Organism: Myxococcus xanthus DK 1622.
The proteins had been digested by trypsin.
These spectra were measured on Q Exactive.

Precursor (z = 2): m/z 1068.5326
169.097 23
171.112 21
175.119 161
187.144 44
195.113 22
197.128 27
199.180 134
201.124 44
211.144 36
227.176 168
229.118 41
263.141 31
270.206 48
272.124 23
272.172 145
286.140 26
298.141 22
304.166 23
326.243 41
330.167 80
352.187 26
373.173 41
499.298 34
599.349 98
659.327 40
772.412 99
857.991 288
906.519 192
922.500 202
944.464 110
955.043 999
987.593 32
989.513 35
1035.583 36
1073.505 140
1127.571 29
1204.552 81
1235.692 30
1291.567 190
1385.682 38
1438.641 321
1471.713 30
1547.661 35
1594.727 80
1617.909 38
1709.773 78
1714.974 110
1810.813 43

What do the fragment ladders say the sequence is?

Converting the precursor at m/z 1068.5326 (2+) to neutral mass gives 2135.051 Da.

y ions read from the C-terminal end; the starting point is water plus a proton (19.018):
y1 175.119: +156.101 = R
y2 272.172: +97.053 = P
y4 499.298: +227.126 = a gap that fits A + R, or L/I + N, or Q + V (order open)
y5 659.327: +160.029 = C(+57.02)
y6 772.412: +113.085 = L/I
y8 944.464: +172.052 = a gap that fits D + G (order open)
y9 1073.505: +129.041 = E
y10 1204.552: +131.047 = M
y11 1291.567: +87.015 = S
y12 1438.641: +147.074 = F
y 1594.727: +156.086 = a gap that fits R, or G + V (order open)
y 1709.773: +115.046 = D
y 1810.813: +101.040 = T
From the last y ion to the intact peptide (MH+): 325.24 = a stretch that the mass alone does not identify

From a start of one proton (1.007), the b ions read from the N-terminal end:
b2 227.176: +226.169 = a gap consistent with L/I + L/I
b3 326.243: +99.067 = V

Sequence with mass gaps: [gap 226.169]VTD[gap 156.086]FSME[gap 172.052]LC[Carbamidomethyl][gap 227.126]PR. L stands for leucine or isoleucine, which have the same mass.

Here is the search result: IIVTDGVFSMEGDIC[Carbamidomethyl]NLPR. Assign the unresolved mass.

The gap of 226.169 is II, calculated 226.168.
The gap of 156.086 is GV, calculated 156.090.
The gap of 172.052 is GD, calculated 172.048.
The gap of 227.126 is NL, calculated 227.127.
Its calculated mass is 2135.039 Da, and the precursor gives 2135.051.

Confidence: 0.99
Matched peaks: y12 at 1438.641 | y11 at 1291.567 | b2 at 227.176 | y1 at 175.119 | y2 at 272.172 | y9 at 1073.505 | a2 at 199.180 | y8 at 944.464 | y6 at 772.412 | y10 at 1204.552 | y14 at 1594.727 | y15 at 1709.773 | internal VT at 201.124 | y16 at 1810.813 | b3 at 326.243 | internal VTDG at 373.173 | internal DI at 229.118 | y5 at 659.327 | internal LP at 211.144 | y4 at 499.298 | internal GDI at 286.140 | internal DGV at 272.124 | internal GVF at 304.166